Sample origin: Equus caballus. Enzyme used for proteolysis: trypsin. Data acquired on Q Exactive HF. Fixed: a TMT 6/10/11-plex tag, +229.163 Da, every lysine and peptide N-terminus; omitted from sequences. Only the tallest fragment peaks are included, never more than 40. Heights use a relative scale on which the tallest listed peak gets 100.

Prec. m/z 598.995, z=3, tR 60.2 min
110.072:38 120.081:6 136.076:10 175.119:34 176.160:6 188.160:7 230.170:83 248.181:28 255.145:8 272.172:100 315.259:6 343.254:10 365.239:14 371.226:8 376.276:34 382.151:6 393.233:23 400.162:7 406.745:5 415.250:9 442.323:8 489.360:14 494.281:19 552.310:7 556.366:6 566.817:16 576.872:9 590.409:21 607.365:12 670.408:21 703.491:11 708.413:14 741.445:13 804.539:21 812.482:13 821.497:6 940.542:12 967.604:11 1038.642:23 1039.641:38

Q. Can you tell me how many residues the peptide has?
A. Residue count: 15.

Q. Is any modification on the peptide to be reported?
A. No.

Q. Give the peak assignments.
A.
ion	m/z
y1 +R	175.119
y2 +P	272.172
b1 +I	343.254
b2 +V	442.323
b4 +GG	556.366
b5 +N	670.408
b6 +A	741.445
b7 +A	812.482
b8 +Q	940.542
y2-NH3	255.145
a1	315.259
int HFD	400.162
imm(H)	110.072
imm(F)	120.081
intact tag	230.170

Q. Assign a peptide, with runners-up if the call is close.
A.
- IVGGNAAQLAHFDPR, probability 99%

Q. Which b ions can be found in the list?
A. b1, b2, b4, b5, b6, b7 and b8.